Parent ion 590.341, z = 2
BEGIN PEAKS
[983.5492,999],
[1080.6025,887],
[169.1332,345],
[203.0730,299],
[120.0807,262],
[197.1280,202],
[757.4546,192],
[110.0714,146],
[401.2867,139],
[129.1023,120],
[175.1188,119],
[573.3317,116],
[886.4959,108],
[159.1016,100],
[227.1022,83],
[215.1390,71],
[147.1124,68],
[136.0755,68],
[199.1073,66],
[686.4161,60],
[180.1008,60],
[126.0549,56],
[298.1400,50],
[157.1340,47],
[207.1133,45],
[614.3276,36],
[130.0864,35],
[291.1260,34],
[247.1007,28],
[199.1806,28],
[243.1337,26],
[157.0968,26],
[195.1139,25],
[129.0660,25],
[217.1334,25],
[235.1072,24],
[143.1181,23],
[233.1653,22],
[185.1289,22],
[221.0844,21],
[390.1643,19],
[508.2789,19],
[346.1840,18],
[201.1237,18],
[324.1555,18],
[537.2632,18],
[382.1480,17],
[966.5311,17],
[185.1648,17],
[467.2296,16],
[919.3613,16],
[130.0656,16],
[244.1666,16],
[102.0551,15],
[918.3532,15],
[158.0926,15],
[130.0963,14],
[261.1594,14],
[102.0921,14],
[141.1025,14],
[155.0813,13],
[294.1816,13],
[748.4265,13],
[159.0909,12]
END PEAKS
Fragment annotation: 175.1188 -> y1, 401.2867 -> y3, 573.3317 -> y5, 686.4161 -> y6, 757.4546 -> y7, 886.4959 -> y8, 983.5492 -> y9, 1080.6025 -> y10, 197.1280 -> b2, 294.1816 -> b3, 158.0926 -> y1-17, 966.5311 -> y9-17, 169.1332 -> a2, 157.1340 -> int. AL-28, 185.1289 -> int. AL, 195.1139 -> int. PP, 199.1073 -> int. PE-28, 227.1022 -> int. PE, 298.1400 -> int. PEA, 324.1555 -> int. PPE, 508.2789 -> int. PPEAL, 102.0551 -> immonium E
Candidates, best first:
1) VPPEALGDLLR	confident, 99%
Chemical formula: C53H90N14O16
Theoretical neutral mass: 1178.6659 Da
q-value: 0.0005
From protein: Mlc1 protein (DASC09_010830, A0AAV5QG77)
Precursor neutral mass: 1178.667 Da
Order not shown by the fragments: G7-D8

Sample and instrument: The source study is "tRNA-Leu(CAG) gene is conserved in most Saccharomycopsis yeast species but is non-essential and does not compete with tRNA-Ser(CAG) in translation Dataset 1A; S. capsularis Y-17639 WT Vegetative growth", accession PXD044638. The sample was sourced from Saccharomycopsis capsularis. Conditions of this sample: strain: NRRL Y-17639; genotype: wild type; material: cells; medium: YPD agar; time: vegetative growth, 3 days. The peptides come from proteins digested with trypsin. These spectra were measured on Q Exactive. Charge deconvolution was applied to those fragments whose charge was readable.